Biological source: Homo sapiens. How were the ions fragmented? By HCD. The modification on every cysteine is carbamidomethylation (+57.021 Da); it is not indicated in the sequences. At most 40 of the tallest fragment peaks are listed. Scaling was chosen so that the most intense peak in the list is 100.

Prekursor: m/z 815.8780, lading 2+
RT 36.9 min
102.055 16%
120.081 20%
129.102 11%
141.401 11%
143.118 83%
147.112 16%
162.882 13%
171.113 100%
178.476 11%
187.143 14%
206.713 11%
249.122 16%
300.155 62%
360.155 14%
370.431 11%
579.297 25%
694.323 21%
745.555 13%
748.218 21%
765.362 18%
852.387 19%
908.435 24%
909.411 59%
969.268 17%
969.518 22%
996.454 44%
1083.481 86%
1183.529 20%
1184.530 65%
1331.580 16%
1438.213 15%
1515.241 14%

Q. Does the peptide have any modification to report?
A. Yes: deamidation on N11.

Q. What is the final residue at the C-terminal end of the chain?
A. Lysine, written K.

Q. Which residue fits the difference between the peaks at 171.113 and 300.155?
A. The gap is 129.042, which matches glutamate (E), residue mass 129.043.

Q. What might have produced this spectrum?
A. GLEFTSSGSAN(deam)TETTK
Estimated confidence: 0.99

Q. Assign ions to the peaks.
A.
m/z 102.055: imm(E)
m/z 120.081: imm(F)
m/z 129.102: y1-H2O
m/z 143.118: a2
m/z 147.112: y1
m/z 171.113: b2
m/z 249.122: internal FT
m/z 300.155: b3
m/z 579.297: y5
m/z 694.323: y6
m/z 765.362: y7
m/z 852.387: y8
m/z 909.411: y9
m/z 996.454: y10
m/z 1083.481: y11
m/z 1184.530: y12
m/z 1331.580: y13

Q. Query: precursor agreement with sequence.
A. Computed m/z 815.8758, giving +2.7 ppm error.

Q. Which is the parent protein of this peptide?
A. Non-selective voltage-gated ion channel VDAC1 (VDAC1, P21796), residues 38 to 53.

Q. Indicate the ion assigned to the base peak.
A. m/z 171.113 is assigned as b2, that is, the first 2 residues (GL), charge 1+.